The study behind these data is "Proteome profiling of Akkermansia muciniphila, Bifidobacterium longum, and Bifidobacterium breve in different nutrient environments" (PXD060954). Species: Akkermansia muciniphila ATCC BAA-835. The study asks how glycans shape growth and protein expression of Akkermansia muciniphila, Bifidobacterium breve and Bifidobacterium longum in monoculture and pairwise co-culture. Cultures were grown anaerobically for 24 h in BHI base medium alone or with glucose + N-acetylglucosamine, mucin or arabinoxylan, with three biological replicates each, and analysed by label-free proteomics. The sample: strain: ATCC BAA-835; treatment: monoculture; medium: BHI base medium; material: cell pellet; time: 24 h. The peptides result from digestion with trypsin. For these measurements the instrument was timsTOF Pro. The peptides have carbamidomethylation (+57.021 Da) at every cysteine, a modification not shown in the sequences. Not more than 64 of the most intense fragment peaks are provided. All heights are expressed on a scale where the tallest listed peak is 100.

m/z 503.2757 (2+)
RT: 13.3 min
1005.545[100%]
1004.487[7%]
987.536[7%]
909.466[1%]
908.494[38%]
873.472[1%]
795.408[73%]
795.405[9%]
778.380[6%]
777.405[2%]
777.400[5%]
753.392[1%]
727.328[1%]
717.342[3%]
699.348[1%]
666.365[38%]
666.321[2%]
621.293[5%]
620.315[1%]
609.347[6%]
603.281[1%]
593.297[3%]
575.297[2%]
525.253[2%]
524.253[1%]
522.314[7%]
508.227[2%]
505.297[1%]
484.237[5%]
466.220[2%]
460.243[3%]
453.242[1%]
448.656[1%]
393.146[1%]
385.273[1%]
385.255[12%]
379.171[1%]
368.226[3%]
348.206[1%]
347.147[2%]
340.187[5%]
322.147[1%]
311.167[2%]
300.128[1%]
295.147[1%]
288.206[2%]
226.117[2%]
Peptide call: PLEGSHPLR (very high)
Chemical formula: C44H72N14O13
Precursor mass error: -3.5 ppm
Explained intensity: 82%
Cleavages seen: 7 of 8
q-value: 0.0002
Source protein: OsmC family protein (Amuc_1538, B2ULH2)
Location: 99-107
Cleavage: one end was not made by the enzyme
Matched peaks:
m/z 288.206: y2
m/z 340.187: b3
m/z 368.226: y3-NH3
m/z 379.171: int. GSHP
m/z 385.255: y3
m/z 484.237: b5
m/z 522.314: y4
m/z 603.281: b6-H2O
m/z 609.347: y5
m/z 621.293: b6
m/z 666.365: y6
m/z 777.400: y7-H2O
m/z 778.380: y7-NH3
m/z 795.408: y7
m/z 908.494: y8
m/z 1005.545: p